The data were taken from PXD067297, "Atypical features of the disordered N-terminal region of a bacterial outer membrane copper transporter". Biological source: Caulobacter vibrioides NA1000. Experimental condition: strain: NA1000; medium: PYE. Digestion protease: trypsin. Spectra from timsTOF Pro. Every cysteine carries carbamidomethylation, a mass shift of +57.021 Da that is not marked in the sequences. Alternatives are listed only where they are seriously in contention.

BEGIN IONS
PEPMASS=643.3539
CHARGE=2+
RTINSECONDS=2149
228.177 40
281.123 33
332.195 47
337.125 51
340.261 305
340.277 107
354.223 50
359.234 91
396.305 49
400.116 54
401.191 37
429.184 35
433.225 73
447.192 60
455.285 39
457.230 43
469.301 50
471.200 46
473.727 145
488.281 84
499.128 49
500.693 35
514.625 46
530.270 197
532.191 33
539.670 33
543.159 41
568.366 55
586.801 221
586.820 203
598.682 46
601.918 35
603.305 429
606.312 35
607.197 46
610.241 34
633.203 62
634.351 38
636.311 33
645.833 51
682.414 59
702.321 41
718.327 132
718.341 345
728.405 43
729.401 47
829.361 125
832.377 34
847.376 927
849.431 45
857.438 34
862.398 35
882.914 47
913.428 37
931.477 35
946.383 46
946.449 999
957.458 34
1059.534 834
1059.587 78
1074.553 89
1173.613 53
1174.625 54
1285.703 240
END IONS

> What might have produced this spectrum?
{"ILLVEDDEAIR": "99%"}

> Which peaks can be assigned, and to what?
946.449: y8+ | 847.376: y7+ | 1059.534: y9+ | 603.305: y5+ | 718.341: y6+ | 340.261: b3+ | 1285.703: precursor+ | 586.820: y10++ | 530.270: y9++ | 473.727: y8++ | 829.361: y7-H2O+ | 359.234: y3+ | 488.281: y4+ | 568.366: b5+ | 457.230: internal-LVED | 455.285: internal-LLVE | 634.351: precursor-H2O++

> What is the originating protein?
Two-component receiver domain protein (CCNA_00625, A0A0H3C5W1), residues 6 to 16.

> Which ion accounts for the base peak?
You are looking at y8+ at m/z 946.449, which corresponds to the last 8 residues (VEDDEAIR), charge 1+.